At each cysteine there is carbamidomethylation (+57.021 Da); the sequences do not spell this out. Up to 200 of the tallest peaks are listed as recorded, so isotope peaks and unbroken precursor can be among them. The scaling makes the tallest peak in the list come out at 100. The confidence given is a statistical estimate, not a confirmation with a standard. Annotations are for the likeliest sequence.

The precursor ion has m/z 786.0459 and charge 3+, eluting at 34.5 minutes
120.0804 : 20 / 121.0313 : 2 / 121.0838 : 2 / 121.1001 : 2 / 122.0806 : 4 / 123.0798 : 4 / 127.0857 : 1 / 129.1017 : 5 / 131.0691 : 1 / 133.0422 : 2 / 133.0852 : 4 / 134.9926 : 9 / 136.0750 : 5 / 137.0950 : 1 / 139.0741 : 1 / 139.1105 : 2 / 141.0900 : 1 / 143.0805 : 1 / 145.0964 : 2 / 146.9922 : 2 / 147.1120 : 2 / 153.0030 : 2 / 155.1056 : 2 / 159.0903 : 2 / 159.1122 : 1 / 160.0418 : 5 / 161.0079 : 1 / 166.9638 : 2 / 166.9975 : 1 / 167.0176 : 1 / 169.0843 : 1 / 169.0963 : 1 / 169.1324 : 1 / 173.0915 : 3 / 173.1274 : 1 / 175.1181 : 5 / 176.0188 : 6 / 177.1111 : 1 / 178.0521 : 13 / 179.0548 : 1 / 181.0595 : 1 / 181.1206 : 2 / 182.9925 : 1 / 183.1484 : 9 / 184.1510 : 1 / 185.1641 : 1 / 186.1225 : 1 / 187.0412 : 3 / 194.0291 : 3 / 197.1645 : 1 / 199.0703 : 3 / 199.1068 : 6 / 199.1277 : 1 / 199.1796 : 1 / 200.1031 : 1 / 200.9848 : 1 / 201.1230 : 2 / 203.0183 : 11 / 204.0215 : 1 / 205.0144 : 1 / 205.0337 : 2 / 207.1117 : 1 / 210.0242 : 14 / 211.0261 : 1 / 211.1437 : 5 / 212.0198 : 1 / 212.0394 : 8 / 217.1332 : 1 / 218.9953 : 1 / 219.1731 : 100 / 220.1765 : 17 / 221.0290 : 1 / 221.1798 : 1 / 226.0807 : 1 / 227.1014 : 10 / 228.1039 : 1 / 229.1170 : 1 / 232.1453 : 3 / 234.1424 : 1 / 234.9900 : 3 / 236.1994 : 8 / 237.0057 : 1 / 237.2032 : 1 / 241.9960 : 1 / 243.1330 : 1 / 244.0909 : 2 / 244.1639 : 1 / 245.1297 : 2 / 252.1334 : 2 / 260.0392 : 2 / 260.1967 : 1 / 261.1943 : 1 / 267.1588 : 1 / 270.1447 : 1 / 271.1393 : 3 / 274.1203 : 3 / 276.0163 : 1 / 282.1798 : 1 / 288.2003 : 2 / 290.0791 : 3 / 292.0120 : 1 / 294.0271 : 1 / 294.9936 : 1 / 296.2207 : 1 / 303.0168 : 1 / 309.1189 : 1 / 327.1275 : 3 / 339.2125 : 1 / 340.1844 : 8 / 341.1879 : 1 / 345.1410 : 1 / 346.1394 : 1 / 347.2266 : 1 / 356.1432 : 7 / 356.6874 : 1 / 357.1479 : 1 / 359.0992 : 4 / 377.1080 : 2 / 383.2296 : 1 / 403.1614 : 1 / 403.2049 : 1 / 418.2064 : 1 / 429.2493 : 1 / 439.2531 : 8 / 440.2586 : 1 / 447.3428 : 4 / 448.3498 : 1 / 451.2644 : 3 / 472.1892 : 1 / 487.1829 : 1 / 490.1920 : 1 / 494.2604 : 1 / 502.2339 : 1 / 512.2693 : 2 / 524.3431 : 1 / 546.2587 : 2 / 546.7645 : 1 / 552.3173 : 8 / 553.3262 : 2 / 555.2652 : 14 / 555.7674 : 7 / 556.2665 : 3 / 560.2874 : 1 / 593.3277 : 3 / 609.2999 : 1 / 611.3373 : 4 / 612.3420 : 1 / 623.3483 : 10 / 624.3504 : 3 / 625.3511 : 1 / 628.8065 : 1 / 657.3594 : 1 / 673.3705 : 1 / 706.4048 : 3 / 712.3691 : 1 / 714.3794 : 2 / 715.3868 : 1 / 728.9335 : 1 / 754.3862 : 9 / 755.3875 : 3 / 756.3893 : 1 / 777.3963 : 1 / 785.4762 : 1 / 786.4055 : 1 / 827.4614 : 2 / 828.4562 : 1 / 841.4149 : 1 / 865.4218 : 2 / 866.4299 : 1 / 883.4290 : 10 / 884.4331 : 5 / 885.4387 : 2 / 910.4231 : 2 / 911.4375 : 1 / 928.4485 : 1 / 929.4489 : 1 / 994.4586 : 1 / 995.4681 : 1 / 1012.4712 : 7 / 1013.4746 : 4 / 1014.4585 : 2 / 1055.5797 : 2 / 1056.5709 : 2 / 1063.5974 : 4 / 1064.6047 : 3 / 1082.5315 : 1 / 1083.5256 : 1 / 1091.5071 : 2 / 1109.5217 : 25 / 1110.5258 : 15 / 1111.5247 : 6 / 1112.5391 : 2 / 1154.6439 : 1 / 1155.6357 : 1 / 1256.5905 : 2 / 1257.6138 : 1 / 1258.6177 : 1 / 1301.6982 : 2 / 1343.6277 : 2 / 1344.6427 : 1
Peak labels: 175.1181: y1 +R; 288.2003: y2 +L; 451.2644: y3 +Y; 552.3173: y4 +T; 623.3483: y5 +A; 754.3862: y6 +M; 883.4290: y7 +E; 1012.4712: y8 +E; 1109.5217: y9 +P; 555.2652: y9++; 1256.5905: y10 +F; 1343.6277: y11 +S; 173.0915: b2 +AT; 270.1447: b3 +P; 383.2296: b4 +I; 512.2693: b5 +E; 611.3373: b6 +V; 865.4218: y7-H2O; 994.4586: y8-H2O; 1091.5071: y9-H2O; 546.2587: y9-H2O++; 252.1334: b3-H2O; 494.2604: b5-H2O; 593.3277: b6-H2O; 706.4048: b7-H2O; 145.0964: a2; 340.1844: PIE internal; 356.1432: PEE internal; 359.0992: CES-H2O internal; 377.1080: CES internal; 403.1614: LCE internal; 439.2531: PIEV internal; 487.1829: PEEM internal; 490.1920: LCES internal; 502.2339: EVLC internal; 712.3691: PIEVLC internal; 120.0804: imm. F; 133.0422: imm. C(cam); 136.0750: imm. Y; 121.0838: imm. F isotope; 341.1879: PIE internal isotope; 357.1479: PEE internal isotope; 440.2586: PIEV internal isotope; 546.7645: y9-H2O++ isotope; 555.7674: y9++ isotope; 556.2665: y9++ 2nd isotope; 612.3420: b6 isotope; 624.3504: y5 isotope; 625.3511: y5 2nd isotope; 755.3875: y6 isotope; 756.3893: y6 2nd isotope; 866.4299: y7-H2O isotope; 884.4331: y7 isotope; 885.4387: y7 2nd isotope; 995.4681: y8-H2O isotope; 1013.4746: y8 isotope; 1110.5258: y9 isotope; 1111.5247: y9 2nd isotope; 1344.6427: y11 isotope
Leading candidate: ATPIEVLCESFPEEMATYLR 0.99
Explained intensity: 38%
Cleavages seen: 16 of 19
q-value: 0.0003
Protein match: Casein kinase I isoform gamma-2 (Csnk1g2, Q8BVP5)
Position in protein: 273-292
Protein's organism: Mus musculus
Neutral mass: 2355.116 Da

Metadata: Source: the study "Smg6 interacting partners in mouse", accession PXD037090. The specimen is from Mus musculus. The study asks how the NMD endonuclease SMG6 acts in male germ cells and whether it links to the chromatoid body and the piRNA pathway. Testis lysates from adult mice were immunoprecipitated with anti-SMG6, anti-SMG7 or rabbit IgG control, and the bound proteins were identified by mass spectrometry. Digestion: trypsin. The mass spectrometer used was LTQ Orbitrap Elite, with HCD as the fragmentation method.